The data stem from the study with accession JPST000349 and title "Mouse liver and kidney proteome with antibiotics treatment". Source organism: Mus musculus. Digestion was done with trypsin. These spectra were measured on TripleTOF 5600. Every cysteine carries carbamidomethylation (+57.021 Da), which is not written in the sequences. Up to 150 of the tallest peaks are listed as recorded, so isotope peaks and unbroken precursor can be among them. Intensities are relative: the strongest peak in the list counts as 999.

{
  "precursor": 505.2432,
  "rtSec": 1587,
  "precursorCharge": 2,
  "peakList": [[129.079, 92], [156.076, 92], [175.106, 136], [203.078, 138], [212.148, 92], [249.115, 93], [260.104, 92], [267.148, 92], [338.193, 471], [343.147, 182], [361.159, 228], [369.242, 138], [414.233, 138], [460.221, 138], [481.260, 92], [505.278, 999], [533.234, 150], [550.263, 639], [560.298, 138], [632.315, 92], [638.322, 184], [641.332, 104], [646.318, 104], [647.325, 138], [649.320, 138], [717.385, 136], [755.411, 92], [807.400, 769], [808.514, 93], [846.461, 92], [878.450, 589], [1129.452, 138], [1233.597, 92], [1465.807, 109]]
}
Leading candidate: MAGTVPDYR
Confidence: 99%
Error: +2.0 ppm | Matched intensity: 43% | From protein: Glycine N-acyltransferase-like protein (Gm4952, Q5FW57) | Protein's organism: Mus musculus | Measured neutral mass: 1008.472 Da | Residues whose order the peaks leave open: P6-R9
What each peak is:
550.263,y4
649.320,y5
807.400,y7
878.450,y8
260.104,b3
361.159,b4
460.221,b5
533.234,y4-NH3
632.315,y5-NH3
343.147,b4-H2O